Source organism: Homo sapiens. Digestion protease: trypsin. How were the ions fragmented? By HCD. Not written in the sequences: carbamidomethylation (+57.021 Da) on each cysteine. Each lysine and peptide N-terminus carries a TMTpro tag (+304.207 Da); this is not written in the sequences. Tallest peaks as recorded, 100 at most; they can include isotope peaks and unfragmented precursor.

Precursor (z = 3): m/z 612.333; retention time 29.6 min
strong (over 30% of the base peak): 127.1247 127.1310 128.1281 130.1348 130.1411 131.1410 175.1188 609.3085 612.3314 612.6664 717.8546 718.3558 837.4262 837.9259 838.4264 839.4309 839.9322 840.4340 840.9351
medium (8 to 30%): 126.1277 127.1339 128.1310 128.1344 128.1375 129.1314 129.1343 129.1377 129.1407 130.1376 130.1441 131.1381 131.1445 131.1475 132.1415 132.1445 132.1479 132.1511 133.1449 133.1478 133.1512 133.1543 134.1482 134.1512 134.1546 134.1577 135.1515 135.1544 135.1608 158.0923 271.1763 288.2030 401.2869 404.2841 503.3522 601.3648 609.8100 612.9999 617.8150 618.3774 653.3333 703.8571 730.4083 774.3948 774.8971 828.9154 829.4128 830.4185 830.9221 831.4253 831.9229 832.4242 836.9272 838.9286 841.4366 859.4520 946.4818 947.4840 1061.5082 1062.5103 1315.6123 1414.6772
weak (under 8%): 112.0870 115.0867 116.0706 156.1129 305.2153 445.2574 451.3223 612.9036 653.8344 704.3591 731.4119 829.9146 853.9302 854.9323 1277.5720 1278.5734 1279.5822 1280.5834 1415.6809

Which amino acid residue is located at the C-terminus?
Arginine (R).

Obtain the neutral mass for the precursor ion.
Subtract 1.00728 from the m/z and multiply the result by 3: 1833.977 Da.

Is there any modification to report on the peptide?
Negative.

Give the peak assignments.
ion	m/z
y1 +R	175.1188
y2 +I	288.2030
y3 +I	401.2869
y5 +AE	601.3648
y6 +E	730.4083
y7 +E	859.4520
y8 +S	946.4818
y9 +D	1061.5082
y10^2+ +R	609.3085
b1 +V	404.2841
b2 +V	503.3522
b3 +D	618.3774
b5^2+ +RD	445.2574
b8^2+ +SEE	617.8150
b9^2+ +A	653.3333
b10^2+ +E	717.8546
b11^2+ +I	774.3948
y1-NH3	158.0923
y2-NH3	271.1763
y11-NH3	1315.6123
y12-NH3	1414.6772
p^3+	612.3314
Imm-R-NH3	112.0870
tag ion	305.2153
reporter ion	126.1277
reporter ion	127.1247
reporter ion	127.1310
reporter ion	127.1339
reporter ion	128.1281
reporter ion	128.1310
reporter ion	128.1344
reporter ion	128.1375
reporter ion	129.1314
reporter ion	129.1343
reporter ion	129.1377
reporter ion	129.1407
reporter ion	130.1348
reporter ion	130.1376
reporter ion	130.1411
reporter ion	130.1441
reporter ion	131.1381
reporter ion	131.1410
reporter ion	131.1445
reporter ion	131.1475
reporter ion	132.1415
reporter ion	132.1445
reporter ion	132.1479
reporter ion	132.1511
reporter ion	133.1449
reporter ion	133.1478
reporter ion	133.1512
reporter ion	133.1543
reporter ion	134.1482
reporter ion	134.1512
reporter ion	134.1546
reporter ion	134.1577
reporter ion	135.1515
reporter ion	135.1544
reporter ion	135.1608
y10^2+ 13C	609.8100
p^3+ 13C	612.6664
p^3+ 13C2	612.9999
b9^2+ 13C	653.8344
b10^2+ 13C	718.3558
y6 13C	731.4119
b11^2+ 13C	774.8971
y8 13C	947.4840
y9 13C	1062.5103
y12-NH3 13C	1415.6809

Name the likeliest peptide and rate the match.
VVDRDSEEAEIIR
ID confidence: 99%

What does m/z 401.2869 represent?
m/z 401.2869 = y3; the last 3 residues (IIR), charge 1+.

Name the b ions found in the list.
b1, b2, b3, b5, b8, b9, b10 and b11.